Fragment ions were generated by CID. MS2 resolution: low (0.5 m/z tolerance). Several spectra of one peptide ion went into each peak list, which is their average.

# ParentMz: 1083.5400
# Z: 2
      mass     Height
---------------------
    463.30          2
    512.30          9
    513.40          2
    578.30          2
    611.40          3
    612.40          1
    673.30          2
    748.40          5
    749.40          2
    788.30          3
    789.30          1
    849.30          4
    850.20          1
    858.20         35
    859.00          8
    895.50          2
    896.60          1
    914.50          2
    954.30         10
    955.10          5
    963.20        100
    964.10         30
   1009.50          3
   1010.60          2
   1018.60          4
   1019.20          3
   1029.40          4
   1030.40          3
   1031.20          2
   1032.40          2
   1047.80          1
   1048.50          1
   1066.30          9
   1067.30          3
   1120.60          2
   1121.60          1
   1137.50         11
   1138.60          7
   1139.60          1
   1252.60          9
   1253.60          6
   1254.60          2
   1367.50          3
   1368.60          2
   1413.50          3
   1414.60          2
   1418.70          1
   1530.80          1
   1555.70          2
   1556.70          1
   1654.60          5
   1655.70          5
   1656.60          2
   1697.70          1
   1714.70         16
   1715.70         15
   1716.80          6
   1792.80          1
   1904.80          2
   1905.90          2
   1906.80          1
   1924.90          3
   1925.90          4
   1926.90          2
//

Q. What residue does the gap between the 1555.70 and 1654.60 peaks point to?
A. The observed gap, 98.90, agrees with the residue mass of valine (V), 99.07.

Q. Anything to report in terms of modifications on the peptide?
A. None.

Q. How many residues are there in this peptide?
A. The peptide has 18 residues.

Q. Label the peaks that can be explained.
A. 512.30 y4 | 611.40 y5 +V | 748.40 y6 +H | 895.50 y7 +F | 1009.50 y8 +N | 1137.50 y9 +Q | 1252.60 y10 +D | 1367.50 y11 +D | 1714.70 y14 +PSY | 858.20 y14++ | 1924.90 y16 +PL | 963.20 y16++ | 1029.40 b9 | 1555.70 b13 | 1654.60 b14 +V | 1120.60 y9-NH3 | 954.30 y16-H2O++ or y16-NH3++ | 513.40 y4 isotope | 612.40 y5 isotope | 749.40 y6 isotope | 896.60 y7 isotope | 1010.60 y8 isotope | 1030.40 b9 isotope | 1121.60 y9-NH3 isotope | 1138.60 y9 isotope | 1368.60 y11 isotope | 1556.70 b13 isotope | 1655.70 b14 isotope | 1715.70 y14 isotope | 1925.90 y16 isotope

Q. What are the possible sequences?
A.
  IQPLPSYDDQNFHVHISR, 99%

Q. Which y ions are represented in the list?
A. y4, y5, y6, y7, y8, y9, y10, y11, y14 and y16.

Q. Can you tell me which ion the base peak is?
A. m/z 963.20 is assigned as y16++, that is, the last 16 residues (PLPSYDDQNFHVHISR), charge 2+.